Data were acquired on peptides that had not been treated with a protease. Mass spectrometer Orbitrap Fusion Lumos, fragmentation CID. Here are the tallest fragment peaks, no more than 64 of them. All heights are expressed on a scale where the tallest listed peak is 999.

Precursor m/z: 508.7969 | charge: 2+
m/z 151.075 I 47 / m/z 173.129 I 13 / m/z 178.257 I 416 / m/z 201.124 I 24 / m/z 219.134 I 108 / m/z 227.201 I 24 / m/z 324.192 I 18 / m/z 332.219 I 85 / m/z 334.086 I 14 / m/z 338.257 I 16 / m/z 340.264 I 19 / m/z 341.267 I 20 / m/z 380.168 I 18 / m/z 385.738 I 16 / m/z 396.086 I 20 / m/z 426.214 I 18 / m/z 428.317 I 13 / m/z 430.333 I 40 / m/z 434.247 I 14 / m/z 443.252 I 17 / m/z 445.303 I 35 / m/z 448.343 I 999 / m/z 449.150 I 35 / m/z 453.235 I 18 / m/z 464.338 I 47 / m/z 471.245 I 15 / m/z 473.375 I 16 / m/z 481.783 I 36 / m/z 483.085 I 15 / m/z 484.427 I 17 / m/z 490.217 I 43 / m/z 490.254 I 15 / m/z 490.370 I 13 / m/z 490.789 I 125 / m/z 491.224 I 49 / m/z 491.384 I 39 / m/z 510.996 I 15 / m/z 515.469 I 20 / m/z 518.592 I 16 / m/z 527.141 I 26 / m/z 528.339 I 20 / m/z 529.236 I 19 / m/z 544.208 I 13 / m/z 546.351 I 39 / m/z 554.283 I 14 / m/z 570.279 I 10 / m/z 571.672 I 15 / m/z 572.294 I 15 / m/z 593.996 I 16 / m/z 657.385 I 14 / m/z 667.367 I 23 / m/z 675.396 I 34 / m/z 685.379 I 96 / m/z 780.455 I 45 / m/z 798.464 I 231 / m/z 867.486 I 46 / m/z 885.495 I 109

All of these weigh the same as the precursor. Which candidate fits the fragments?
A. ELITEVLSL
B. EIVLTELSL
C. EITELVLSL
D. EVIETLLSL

D. b and y ions matched in the spectrum: 5 for A, 6 for B, 5 for C and 10 for D.

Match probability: 99%
Interpreted peaks: 201.124: a2; 219.134: y2; 324.192: b3-H2O; 332.219: y3; 443.252: a4; 445.303: y4; 453.235: b4-H2O; 471.245: b4; 528.339: y5-H2O; 546.351: y5; 554.283: b5-H2O; 572.294: b5; 657.385: y6-H2O; 667.367: b6-H2O; 675.396: y6; 685.379: b6; 780.455: b7-H2O; 798.464: b7; 867.486: b8-H2O; 885.495: b8